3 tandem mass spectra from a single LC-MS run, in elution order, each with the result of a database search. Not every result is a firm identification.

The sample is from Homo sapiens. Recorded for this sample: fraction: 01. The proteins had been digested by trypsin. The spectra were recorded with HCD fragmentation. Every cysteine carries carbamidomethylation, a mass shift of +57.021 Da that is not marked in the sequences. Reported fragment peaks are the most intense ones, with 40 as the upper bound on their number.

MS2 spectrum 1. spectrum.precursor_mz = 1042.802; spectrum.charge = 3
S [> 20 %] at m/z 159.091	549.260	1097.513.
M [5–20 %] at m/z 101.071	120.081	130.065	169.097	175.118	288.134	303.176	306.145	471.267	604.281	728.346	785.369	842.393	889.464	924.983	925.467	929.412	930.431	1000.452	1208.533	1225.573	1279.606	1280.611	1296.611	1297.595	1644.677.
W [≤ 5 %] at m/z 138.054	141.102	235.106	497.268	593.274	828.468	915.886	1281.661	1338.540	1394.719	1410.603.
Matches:
- GFTWTTGDQDTAFTNWAQPASGGPCPAQR at M+1 (0.80)
- GFTWTTGDQDTAFTN[+0.9840]WAQPASGGPCPAQR (0.05)
- none of these (0.15)
Either deamidation, or the instrument picked a heavier isotope.
Source protein: Endosialin (CD248, Q9HCU0) | Neutral mass: 3125.384 Da (M+1 peak)
Explained peaks for the first candidate:
- y1, 175.118
- y2, 303.176
- y4, 471.267
- y6, 728.346
- y7, 785.369
- y8, 842.393
- y9, 929.412
- y10, 1000.452
- y11, 1097.513
- y11^2, 549.260
- y12, 1225.573
- y13, 1296.611
- y26^2, 1410.603
- b3, 306.145
- b5, 593.274
- y12-17, 1208.533
- y12-18^2, 604.281
- b3-18, 288.134
- internal PA-28, 141.102
- internal PA, 169.097
- Imm-Q, 101.071
- Imm-F, 120.081
- Imm-W, 159.091

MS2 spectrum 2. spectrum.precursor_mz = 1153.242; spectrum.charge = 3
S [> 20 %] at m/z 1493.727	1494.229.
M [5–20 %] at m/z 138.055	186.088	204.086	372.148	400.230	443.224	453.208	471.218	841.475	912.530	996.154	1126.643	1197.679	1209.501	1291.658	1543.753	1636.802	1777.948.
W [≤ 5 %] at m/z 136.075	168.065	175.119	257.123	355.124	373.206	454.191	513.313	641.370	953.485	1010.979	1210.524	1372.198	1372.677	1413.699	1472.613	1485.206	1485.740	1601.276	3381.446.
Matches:
- GQADVPFCGSQSETSKPSPEAVATLASLQLPAGR at M+1 (0.70)
- GQADVPFCGSQ[+0.9840]SETSKPSPEAVATLASLQLPAGR (0.15)
Either deamidation, or the instrument picked a heavier isotope.
Source protein: Cullin-9 (CUL9, Q8IWT3) | Neutral mass: 3456.704 Da (M+1 peak)
Explained peaks for the first candidate:
- y1, 175.119
- y4, 400.230
- y5, 513.313
- y6, 641.370
- y8, 841.475
- y9, 912.530
- y11, 1126.643
- y12, 1197.679
- y18, 1777.948
- y26^2, 1291.658
- y29^2, 1493.727
- b2, 186.088
- b3, 257.123
- b4, 372.148
- b5, 471.218
- y29-17^2, 1485.206
- b4-17, 355.124
- b5-18, 453.208
- b5-17, 454.191
- a5, 443.224
- internal TLAS, 373.206
- y29^2 isotope, 1494.229

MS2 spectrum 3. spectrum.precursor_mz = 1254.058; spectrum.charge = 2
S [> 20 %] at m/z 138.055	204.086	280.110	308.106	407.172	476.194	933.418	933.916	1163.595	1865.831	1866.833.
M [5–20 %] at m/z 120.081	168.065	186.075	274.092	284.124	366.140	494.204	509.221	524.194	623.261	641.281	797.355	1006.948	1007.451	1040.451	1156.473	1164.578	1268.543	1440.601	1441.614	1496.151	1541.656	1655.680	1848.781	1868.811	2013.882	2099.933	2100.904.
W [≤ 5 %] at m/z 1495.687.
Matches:
- CFVSFPLNTGDLDCETCTITR at M+1 (0.90)
Modifications: only the fixed ones | Bond coverage: 9 of 20 | Source protein: Transmembrane protein 126A (TMEM126A, Q9H061) | Neutral mass: 2506.101 Da (M+1 peak)
Explained peaks:
- y8, 1040.451
- y10, 1268.543
- y12, 1440.601
- y13, 1541.656
- y14, 1655.680
- y16, 1865.831
- y16^2, 933.418
- y17^2, 1006.948
- y18, 2099.933
- b2, 308.106
- b3, 407.172
- b4, 494.204
- b5, 641.281
- y16-17, 1848.781
- b4-18, 476.194
- b5-18, 623.261
- a2, 280.110
- Imm-F, 120.081
- y16^2 isotope, 933.916
- y17^2 isotope, 1007.451
- y12 isotope, 1441.614
- y16 isotope, 1866.833